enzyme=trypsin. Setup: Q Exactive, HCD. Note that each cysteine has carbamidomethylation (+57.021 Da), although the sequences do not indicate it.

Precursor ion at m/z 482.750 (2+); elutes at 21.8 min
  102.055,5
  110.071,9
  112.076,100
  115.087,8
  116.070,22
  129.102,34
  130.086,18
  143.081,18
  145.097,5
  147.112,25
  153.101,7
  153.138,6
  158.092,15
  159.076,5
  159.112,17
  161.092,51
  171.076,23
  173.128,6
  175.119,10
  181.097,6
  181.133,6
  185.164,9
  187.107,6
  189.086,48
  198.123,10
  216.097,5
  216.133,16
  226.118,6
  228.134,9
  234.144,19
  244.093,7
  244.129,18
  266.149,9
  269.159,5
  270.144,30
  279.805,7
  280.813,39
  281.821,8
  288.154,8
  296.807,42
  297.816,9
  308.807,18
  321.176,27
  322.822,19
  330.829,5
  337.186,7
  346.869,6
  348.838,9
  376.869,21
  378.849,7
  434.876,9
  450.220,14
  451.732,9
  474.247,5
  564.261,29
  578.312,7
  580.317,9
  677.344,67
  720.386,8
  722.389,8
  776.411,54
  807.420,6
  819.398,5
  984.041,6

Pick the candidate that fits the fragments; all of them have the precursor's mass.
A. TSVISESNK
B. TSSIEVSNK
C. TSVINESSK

Answer: C
The b and y ion matches total 6 for A, 3 for B and 9 for C.

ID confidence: 99%
Fragment matches:
m/z 677.344: y6
m/z 776.411: y7
m/z 161.092: a2
m/z 189.086: b2
m/z 129.102: y1-18
m/z 270.144: b3-18
m/z 564.261: y5
m/z 321.176: y3
m/z 147.112: y1
m/z 171.076: b2-18
m/z 234.144: y2
m/z 130.086: y1-17
m/z 159.112: SV-28 internal
m/z 216.133: y2-18
m/z 450.220: y4
m/z 228.134: IN internal
m/z 288.154: b3
m/z 244.093: NE internal
m/z 187.107: SV internal
m/z 216.097: NE-28 internal
m/z 102.055: Imm-E